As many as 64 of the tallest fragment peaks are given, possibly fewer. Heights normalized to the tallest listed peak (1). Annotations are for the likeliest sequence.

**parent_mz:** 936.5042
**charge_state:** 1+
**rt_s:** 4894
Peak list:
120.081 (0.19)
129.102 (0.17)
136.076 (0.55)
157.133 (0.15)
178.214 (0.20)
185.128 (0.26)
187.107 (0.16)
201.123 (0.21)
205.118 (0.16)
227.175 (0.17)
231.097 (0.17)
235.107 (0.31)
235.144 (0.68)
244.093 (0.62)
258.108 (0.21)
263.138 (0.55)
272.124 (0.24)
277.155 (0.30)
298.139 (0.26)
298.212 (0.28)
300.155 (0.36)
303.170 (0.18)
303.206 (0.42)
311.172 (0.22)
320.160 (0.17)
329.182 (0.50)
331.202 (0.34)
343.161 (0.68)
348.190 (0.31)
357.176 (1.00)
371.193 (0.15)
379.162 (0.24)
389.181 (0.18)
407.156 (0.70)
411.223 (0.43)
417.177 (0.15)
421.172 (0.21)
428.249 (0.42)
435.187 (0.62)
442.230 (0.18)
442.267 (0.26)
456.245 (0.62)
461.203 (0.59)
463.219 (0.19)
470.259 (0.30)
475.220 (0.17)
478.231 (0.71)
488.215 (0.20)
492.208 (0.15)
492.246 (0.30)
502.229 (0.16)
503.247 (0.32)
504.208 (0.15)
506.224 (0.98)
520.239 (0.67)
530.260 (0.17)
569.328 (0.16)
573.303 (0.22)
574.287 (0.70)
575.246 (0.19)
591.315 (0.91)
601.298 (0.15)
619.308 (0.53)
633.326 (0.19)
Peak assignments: y2 = 205.118 | b2 = 263.138 | b3 = 320.160 | b4 = 435.187 | b5 = 506.224 | b6 = 619.308 | y2-H2O = 187.107 | b4-H2O = 417.177 | b5-H2O = 488.215 | b6-H2O = 601.298 | a2 = 235.144 | a5 = 478.231 | a6 = 591.315 | int(GDA) = 244.093 | int(VGD) = 272.124 | int(AIL) = 298.212 | int(DAI) = 300.155 | int(VGDA) = 343.161 | int(GDAI) = 357.176 | Imm-Y = 136.076
Proposed peptides:
1. YVGDAILSV, secure, 99%
Molecular formula: C43H69N9O14; Theoretical neutral mass: 935.4964 Da; Precursor error: +0.6 ppm; Matched intensity: 44%; Backbone bonds with an ion: 6 of 8; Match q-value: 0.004; From protein: Beta-1-syntrophin (SNTB1, Q13884); Position in protein: 155-163; Species: Homo sapiens; Order not shown by the fragments: Y1-V2, S8-V9

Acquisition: Species of origin: Homo sapiens. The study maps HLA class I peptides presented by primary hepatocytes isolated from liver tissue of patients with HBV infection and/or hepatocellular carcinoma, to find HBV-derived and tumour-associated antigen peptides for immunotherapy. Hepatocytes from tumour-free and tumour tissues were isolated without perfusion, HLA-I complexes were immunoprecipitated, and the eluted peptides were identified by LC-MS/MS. The sample: extract: HLA-I bound peptides (immunoprecipitation). The spectra come from peptides that were not subjected to protease digestion. Data were collected with HCD fragmentation on Orbitrap Fusion Lumos.